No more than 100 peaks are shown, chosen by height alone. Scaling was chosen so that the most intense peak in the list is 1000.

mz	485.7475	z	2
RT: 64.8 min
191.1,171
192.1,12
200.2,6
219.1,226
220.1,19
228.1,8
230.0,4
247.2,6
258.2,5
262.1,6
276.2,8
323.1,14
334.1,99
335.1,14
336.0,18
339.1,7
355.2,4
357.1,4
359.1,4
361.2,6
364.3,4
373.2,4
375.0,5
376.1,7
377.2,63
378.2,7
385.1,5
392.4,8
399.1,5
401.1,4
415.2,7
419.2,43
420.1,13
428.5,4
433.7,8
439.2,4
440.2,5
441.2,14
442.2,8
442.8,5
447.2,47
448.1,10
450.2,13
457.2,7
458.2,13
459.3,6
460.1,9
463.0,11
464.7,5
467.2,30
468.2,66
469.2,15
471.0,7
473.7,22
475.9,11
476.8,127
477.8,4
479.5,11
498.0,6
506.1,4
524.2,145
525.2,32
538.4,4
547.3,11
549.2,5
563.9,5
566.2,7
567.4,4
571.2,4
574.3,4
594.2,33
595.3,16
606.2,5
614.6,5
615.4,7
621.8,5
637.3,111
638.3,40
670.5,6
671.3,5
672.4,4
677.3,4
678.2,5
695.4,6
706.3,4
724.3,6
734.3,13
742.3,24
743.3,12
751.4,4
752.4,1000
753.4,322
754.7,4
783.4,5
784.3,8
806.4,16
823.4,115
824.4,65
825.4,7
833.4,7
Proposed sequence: FADLFTEK
How sure: 99%
Also possible: none close
Formula: C46H67N9O14
Calculated mass: 969.4807 Da
Precursor error: -0.3 ppm
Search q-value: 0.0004
Source protein: Cysteine synthase A (cysK, P0ABK6)
Location: 312-319
Species: Escherichia coli
Measured neutral mass: 969.480 Da
Termini: one end was not made by the enzyme
Residues the ladder does not order: T6-K8
Ions assigned: 377.2 = y3, 524.2 = y4, 637.3 = y5, 752.4 = y6, 823.4 = y7, 219.1 = b2, 334.1 = b3, 447.2 = b4, 594.2 = b5, 191.1 = a2, 419.2 = a4, 476.8 = precursor-H2O++, 378.2 = y3 iso1, 448.1 = b4 iso1, 525.2 = y4 iso1, 595.3 = b5 iso1, 638.3 = y5 iso1, 753.4 = y6 iso1

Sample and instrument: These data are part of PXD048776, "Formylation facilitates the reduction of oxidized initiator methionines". Organism of origin: Escherichia coli. Recorded for this sample: method: C18 nanoLC, Orbitrap Fusion Lumos, positive mode, DDA CID. The protein sample was treated with trypsin for digestion. Fragment ions were generated by CID. Fragments were measured at unit resolution, so match them within 0.5 m/z.